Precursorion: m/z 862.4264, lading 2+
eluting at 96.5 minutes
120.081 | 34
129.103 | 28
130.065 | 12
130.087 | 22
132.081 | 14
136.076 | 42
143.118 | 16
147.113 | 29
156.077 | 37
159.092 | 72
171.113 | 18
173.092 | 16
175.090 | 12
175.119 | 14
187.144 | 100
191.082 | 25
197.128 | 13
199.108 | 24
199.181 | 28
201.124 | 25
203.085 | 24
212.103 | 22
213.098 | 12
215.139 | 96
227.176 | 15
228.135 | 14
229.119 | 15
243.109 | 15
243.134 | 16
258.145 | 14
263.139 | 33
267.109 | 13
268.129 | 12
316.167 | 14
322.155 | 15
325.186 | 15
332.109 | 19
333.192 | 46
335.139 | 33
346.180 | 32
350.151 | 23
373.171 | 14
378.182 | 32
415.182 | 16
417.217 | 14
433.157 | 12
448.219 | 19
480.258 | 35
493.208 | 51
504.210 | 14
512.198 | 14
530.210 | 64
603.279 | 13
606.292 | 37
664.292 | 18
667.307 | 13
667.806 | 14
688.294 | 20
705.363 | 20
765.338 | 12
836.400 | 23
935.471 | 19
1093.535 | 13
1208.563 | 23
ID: TLMAVDSAVMVIDC[+57.0215]AK, firm
Modifications: carbamidomethylation on C14; Formula: C72H126N18O24S3; Intensity explained: 39%; Bond coverage: 12 of 15; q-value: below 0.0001; From protein: Peptide chain release factor 3 (prfC, Q99V72); Location: 99-114; Observed mass: 1722.838 Da; Stretches of unproven order: T1-L2, S7-A8, C14-A15
Ions assigned: 129.103 [y1-18]; 130.087 [y1-17]; 147.113 [y1]; 187.144 [a2]; 197.128 [b2-18]; 201.124 [y2-17]; 215.139 [b2]; 258.145 [int SAV]; 316.167 [int LMA]; 346.180 [b3]; 373.171 [int AVDS]; 378.182 [y3]; 417.217 [b4]; 493.208 [y4]; 606.292 [y5]; 705.363 [y6]; 836.400 [y7]; 935.471 [y8]; 1093.535 [y10]; 1208.563 [y11]

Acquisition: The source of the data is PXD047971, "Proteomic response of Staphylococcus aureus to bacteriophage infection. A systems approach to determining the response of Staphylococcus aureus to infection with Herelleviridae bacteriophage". This one is from Staphylococcus aureus. Sample conditions: strain: SA191REV (sequence type 239); material: cells; medium: LB. Digestion enzyme: trypsin. Instrument = Q Exactive HF.